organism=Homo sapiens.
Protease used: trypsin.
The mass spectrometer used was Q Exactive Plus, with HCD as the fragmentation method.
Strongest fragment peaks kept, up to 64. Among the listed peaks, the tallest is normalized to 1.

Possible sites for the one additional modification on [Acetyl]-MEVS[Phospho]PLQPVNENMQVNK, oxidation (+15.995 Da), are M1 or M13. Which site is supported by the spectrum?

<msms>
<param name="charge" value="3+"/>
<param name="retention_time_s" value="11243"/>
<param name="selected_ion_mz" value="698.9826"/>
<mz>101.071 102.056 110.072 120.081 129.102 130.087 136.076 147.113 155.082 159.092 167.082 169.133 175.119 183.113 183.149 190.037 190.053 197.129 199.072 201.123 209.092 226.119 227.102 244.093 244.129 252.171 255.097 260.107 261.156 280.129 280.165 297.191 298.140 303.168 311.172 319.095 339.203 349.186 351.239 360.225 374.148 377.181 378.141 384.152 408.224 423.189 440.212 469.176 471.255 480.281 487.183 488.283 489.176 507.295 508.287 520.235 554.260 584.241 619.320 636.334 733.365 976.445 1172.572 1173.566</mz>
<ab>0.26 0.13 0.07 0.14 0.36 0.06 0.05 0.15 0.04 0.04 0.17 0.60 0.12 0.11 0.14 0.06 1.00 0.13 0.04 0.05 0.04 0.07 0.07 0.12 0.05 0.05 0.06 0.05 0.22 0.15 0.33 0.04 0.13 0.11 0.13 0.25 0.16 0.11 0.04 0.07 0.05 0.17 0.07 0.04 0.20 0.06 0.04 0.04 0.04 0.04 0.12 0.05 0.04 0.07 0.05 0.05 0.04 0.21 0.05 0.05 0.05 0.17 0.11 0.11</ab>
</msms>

On the basis of b1+ at 190.053, b2+ at 319.095 and y8+ at 976.445, the site that fits is M1, not M13. The peptide is [Acetyl]-M[Oxidation]EVS[Phospho]PLQPVNENMQVNK, with the modification on M1.

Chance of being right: 0.99
Annotated peaks: 190.053 b1+ | 129.102 y1-H2O+ | 101.071 immonium Q | 319.095 b2+ | 261.156 y2+ | 584.241 b5-H3PO4+ | 976.445 y8+ | 339.203 int. PLQ | 147.113 y1+ | 311.172 int. PVN | 102.056 immonium E | 487.183 b4-H3PO4+ | 1173.566 y10+ isotope | 1172.572 y10+ | 360.225 y3+ | 378.141 int. S[Phospho]PL | 255.097 b2-CH4SO+ | 130.087 y1-NH3+ | 619.320 y5+ | 733.365 y6+ | 374.148 int. NMQ | 244.129 y2-NH3+ | 488.283 y4+ | 489.176 int. NENM | 554.260 int. PVNEN | 471.255 y4-NH3+ | 440.212 int. PVNE